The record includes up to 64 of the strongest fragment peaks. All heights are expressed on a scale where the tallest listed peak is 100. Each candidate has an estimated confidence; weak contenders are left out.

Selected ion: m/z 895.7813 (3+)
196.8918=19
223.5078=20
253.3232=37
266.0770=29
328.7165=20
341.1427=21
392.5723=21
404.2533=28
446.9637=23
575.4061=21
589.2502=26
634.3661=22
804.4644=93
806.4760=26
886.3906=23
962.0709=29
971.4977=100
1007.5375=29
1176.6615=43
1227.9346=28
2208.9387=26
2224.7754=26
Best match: FNLYQDDAITGEAAGLAMGLVMLGSK
Posterior probability: 60%
Fragment assignments: 804.4644 = y8, 1176.6615 = y12, 404.2533 = y4, 634.3661 = y6

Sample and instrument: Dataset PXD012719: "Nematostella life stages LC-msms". The sample analysed here came from Nematostella vectensis. Protein digestion was performed with trypsin. Acquisition instrument: Q Exactive. Where isotope peaks gave a fragment's charge, it was converted to its singly charged m/z.